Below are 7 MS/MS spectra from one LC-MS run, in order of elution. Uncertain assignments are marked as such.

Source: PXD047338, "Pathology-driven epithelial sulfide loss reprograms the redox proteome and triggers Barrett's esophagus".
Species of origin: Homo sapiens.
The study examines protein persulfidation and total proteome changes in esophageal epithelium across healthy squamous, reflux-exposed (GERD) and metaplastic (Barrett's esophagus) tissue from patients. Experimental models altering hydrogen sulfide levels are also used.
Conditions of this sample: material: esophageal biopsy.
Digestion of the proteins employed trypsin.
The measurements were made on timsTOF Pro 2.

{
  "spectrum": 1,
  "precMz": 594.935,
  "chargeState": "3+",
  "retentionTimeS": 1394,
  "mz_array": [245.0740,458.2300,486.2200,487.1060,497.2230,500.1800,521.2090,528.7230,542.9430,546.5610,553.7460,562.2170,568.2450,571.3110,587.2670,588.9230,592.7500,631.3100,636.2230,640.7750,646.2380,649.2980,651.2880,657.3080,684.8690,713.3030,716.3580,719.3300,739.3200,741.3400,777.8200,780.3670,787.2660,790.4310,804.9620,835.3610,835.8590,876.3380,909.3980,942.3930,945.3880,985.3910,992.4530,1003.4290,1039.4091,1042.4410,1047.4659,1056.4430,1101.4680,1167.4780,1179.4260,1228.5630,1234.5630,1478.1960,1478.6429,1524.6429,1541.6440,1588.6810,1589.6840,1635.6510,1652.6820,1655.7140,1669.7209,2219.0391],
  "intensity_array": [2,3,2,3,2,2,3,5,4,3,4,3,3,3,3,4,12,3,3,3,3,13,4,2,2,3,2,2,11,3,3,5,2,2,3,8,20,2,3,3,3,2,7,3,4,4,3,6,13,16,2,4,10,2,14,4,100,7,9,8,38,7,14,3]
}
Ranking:
1. LQDEIQNM[Dioxidation]KEEM[Oxidation]AR	fairly high, 90%
From protein: Vimentin (VIM, P08670) | Protein's organism: Homo sapiens | Observed mass: 1781.783 Da | Residues whose order the peaks leave open: D3-E4, M8-K9, E10-R14
What each peak is:
ion	m/z
y5	651.2880
y7 +M[Dioxidation]K	942.3930
y8 +N	1056.4430
y8^2+	528.7230
y9^2+ +Q	592.7500
y10^2+ +I	649.2980
y12 +DE	1541.6440
y13 +Q	1669.7209
y13^2+	835.3610
b4	486.2200
y8-NH3	1039.4091
y9-NH3	1167.4780
y10-NH3^2+	640.7750
y12-NH3	1524.6429
y13-NH3	1652.6820
parent-H2O^3+	588.9230

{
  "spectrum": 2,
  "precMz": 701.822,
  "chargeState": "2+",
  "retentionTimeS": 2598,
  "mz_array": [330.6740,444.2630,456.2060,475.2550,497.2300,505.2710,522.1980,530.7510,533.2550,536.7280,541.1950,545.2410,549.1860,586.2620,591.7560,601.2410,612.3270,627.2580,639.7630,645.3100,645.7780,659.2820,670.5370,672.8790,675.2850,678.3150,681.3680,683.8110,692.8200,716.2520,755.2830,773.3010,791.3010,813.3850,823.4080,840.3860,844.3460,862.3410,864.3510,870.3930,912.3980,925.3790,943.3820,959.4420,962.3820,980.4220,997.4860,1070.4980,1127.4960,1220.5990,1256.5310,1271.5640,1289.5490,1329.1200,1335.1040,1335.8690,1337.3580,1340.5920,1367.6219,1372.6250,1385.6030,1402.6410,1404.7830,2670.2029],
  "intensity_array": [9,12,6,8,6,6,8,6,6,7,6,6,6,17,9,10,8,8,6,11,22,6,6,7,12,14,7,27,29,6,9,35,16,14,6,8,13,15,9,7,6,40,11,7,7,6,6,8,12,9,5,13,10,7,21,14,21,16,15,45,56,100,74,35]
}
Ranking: no peptide assigned
Observed mass: 1401.629 Da

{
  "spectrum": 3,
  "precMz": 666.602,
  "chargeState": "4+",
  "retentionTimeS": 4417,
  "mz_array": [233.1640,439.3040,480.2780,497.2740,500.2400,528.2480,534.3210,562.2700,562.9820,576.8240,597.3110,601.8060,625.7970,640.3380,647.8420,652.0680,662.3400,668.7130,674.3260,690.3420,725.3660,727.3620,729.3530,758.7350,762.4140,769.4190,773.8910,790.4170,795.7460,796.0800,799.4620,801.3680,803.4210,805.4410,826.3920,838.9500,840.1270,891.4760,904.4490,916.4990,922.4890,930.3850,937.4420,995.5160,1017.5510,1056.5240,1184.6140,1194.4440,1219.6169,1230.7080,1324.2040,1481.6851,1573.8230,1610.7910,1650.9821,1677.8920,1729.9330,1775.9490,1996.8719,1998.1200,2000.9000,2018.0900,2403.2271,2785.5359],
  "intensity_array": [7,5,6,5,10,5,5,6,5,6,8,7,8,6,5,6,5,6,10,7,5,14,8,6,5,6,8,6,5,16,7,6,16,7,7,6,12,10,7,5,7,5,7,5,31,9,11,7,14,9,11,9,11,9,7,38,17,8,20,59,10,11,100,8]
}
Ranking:
1. FLEQQNKVLDTKW[Oxidation]TLLQEQGTK	low, 40%
Observed mass: 2662.379 Da
What each peak is:
ion	m/z
y5	562.2700
y6 +Q	690.3420
y7 +L	803.4210
y8 +L	916.4990
y9 +T	1017.5510
y10 +W[Oxidation]	1219.6169
y14^2+	838.9500
y15 +V	1775.9490
y17 +NK	2018.0900
y19^3+ +QQ	758.7350
y20 +E	2403.2271
y10-NH3^2+	601.8060
y13-NH3^2+	773.8910
b4-H2O	500.2400
b15-NH3^2+	922.4890
a2	233.1640
parent-NH3^4+	662.3400

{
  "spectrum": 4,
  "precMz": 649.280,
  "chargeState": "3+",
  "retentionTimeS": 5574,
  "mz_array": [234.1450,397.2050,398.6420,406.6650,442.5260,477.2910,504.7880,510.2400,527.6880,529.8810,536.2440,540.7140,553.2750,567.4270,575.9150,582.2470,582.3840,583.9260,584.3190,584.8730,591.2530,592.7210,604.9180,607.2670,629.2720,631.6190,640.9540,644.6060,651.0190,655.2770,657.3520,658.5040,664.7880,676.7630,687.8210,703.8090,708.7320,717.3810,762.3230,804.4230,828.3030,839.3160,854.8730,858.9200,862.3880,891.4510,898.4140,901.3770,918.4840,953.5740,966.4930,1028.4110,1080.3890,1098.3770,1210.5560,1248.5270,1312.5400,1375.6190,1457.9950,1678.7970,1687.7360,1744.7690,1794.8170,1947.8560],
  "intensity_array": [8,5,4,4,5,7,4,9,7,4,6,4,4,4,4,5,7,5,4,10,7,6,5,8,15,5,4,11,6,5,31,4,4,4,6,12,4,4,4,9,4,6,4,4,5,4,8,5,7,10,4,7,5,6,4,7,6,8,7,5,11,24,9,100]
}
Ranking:
1. TTPPM[Oxidation]LDSDGSFFLYSK, carrying an aluminium ion in place of three protons (+23.958 Da) at an undetermined site	very low, 30%
2. TTPP[Oxidation]MLDSDGSFFLYSK with an aluminium ion in place of three protons (+23.958 Da); the site is not settled	very low, 5%
3. TTP[Oxidation]PMLDSDGSFFLYSK, carrying an aluminium ion in place of three protons (+23.958 Da) at an undetermined site	very low, 5%
These differ only in where the modification sits.
Observed mass: 1944.818 Da
What each peak is (top candidate):
ion	m/z
y2 +SK	234.1450
y5 +FLY	657.3520
y6 +F	804.4230
y7 +S	891.4510
b4	397.2050

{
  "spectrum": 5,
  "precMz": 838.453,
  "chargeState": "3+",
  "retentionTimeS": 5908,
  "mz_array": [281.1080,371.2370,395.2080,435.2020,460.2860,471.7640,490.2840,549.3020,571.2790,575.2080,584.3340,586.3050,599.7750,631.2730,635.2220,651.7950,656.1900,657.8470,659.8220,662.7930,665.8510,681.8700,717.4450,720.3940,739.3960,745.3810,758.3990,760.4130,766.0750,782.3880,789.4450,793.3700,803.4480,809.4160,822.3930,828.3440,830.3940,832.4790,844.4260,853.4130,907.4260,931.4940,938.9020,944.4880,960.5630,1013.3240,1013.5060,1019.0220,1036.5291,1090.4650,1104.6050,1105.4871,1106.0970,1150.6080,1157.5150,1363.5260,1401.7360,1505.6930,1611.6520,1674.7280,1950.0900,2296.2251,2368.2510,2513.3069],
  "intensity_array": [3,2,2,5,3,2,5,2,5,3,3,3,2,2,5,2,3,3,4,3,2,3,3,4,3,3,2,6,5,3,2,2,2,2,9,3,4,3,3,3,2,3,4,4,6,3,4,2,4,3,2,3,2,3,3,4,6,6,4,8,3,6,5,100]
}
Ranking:
1. FASFIDKVQFLEQQN[Deamidated]KVLETK	medium, 75%
Observed mass: 2512.337 Da
What each peak is:
ion	m/z
y4	490.2840
y6 +KV	717.4450
y7 +N[Deamidated]	832.4790
y11^2+	665.8510
y12^2+ +F	739.3960
y18^2+	1104.6050
b7	809.4160
b9 +VQ	1036.5291
y8-H2O^2+	471.7640
b4-H2O	435.2020
parent	2513.3069

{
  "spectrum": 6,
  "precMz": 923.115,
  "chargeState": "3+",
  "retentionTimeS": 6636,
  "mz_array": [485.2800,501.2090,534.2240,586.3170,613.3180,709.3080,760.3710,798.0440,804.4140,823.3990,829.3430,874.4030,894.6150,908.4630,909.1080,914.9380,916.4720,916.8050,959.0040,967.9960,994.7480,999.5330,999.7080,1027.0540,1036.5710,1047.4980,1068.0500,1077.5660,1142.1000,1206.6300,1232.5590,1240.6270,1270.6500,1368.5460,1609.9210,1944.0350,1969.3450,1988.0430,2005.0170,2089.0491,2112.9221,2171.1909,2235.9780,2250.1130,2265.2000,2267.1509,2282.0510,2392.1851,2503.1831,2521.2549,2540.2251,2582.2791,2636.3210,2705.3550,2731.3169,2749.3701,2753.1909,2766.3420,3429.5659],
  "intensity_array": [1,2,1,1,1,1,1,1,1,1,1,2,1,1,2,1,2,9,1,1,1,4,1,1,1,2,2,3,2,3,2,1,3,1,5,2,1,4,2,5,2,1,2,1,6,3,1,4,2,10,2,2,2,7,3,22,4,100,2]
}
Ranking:
1. DATNVGDEGGFAPNILENKEGLELLK, carrying an aluminium ion in place of three protons (+23.958 Da) at an undetermined site	low, 40%
Observed mass: 2766.323 Da
What each peak is:
ion	m/z
y14	1609.9210
y21	2267.1509
y23^2+ +NV	1240.6270
y19-H2O^2+	1027.0540
y21-NH3	2250.1130

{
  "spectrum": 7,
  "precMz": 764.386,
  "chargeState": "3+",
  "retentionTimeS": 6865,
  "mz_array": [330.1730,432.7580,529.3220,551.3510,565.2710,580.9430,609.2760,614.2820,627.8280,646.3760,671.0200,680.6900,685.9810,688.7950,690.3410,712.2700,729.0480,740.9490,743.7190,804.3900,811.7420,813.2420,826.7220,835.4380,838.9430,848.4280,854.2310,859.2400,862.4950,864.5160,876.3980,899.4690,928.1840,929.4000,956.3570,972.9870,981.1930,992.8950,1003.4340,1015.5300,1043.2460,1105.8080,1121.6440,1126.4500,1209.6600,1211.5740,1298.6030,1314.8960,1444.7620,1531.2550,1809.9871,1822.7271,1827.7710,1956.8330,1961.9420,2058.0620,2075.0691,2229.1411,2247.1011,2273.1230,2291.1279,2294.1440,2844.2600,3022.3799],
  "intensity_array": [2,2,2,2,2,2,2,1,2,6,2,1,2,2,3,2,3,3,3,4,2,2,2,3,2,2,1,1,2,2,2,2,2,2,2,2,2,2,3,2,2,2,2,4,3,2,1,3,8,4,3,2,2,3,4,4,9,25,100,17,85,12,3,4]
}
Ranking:
1. TDLEM[Oxidation]QIEGLKEELAYLKK with an aluminium ion in place of three protons (+23.958 Da); the site is not settled	low, 40%
Observed mass: 2290.136 Da
What each peak is:
ion	m/z
y4	551.3510
y7 +ELA	864.5160
y7^2+	432.7580
y9 +KE	1121.6440
y11^2+ +GL	646.3760
y12 +E[Cation:Al]	1444.7620
y16	1961.9420
y17 +L	2075.0691
b11	1298.6030
y16-NH3^2+	972.9870
y17-NH3	2058.0620
parent	2291.1279